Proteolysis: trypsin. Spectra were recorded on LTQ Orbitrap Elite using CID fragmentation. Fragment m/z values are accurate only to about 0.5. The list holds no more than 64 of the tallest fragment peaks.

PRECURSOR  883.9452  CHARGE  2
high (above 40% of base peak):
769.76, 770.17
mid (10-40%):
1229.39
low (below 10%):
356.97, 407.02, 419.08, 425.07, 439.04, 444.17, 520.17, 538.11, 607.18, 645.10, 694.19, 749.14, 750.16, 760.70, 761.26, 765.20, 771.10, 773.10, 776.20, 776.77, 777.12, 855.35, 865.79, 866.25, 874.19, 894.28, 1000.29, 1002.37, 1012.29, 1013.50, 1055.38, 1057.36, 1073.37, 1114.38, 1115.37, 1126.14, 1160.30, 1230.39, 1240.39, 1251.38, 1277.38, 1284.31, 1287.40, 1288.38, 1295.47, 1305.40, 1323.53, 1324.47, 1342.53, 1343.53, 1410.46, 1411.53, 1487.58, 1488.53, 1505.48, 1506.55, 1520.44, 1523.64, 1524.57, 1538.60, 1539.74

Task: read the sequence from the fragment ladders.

The precursor sits at m/z 883.9452 with charge 2+, so the neutral mass is 1765.876 Da.

y ions in order from the C-terminus, measured from water plus a proton (19.018):
y? 444.17: +425.15 = a gap, not read here
y? 607.18: +163.01 = Y
y? 694.19: +87.01 = S
y? 765.20: +71.01 = A
y? 894.28: +129.08 = E
y? 1057.36: +163.08 = Y
y? 1114.38: +57.02 = G
y? 1229.39: +115.01 = D
y? 1342.53: +113.14 = L/I
y? 1538.60: +196.07 = a gap (could be P + V, in either order)
Last y ion to MH+: 228.28 = a gap (could be D + L/I, or E + V, or M + P, or N + N, in either order)

Beginning at a proton (1.007), read the b ions from the N-terminus:
b? 425.07: +424.06 = a gap, not read here
b? 538.11: +113.04 = L/I
b? 1002.37: +464.26 = a gap, not read here
b? 1073.37: +71.00 = A
b? 1410.46: +337.09 = a gap, not read here
b? 1523.64: +113.18 = L/I
Subtracting water and the last b ion from MH+: 225.23 = a gap (could be K/Q + P, in either order)

From b 1410.46, y 444.17 and the neutral mass: 86.74 = S

Reading, N- to C-terminus: <228.28><196.07>LDGYEASYSL<225.23> (unresolved stretches are given as masses). I and L are not distinguished.

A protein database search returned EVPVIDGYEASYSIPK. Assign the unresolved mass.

EV weighs 228.111, for the gap of 228.28.
PV weighs 196.121, for the gap of 196.07.
PK weighs 225.148, for the gap of 225.23.
Peptide mass: 1765.877 Da (calculated).

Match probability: 99%
Peak annotations: 769.76: y14++ | 1229.39: y11+ | 1342.53: y12+ | 1114.38: y10+ | 1523.64: b14+ | 1524.57: b14+ isotope | 1410.46: b13+ | 765.20: y7+ | 1505.48: b14-H2O+ | 760.70: y14-H2O++ | 1230.39: y11+ isotope | 894.28: y8+ | 694.19: y6+ | 1115.37: y10+ isotope | 1343.53: y12+ isotope | 1538.60: y14+ | 1057.36: y9+ | 1411.53: b13+ isotope | 425.07: b4+ | 538.11: b5+ | 407.02: b4-H2O+ | 1539.74: y14+ isotope | 444.17: y4+ | 607.18: y5+ | 1073.37: b10+ | 1002.37: b9+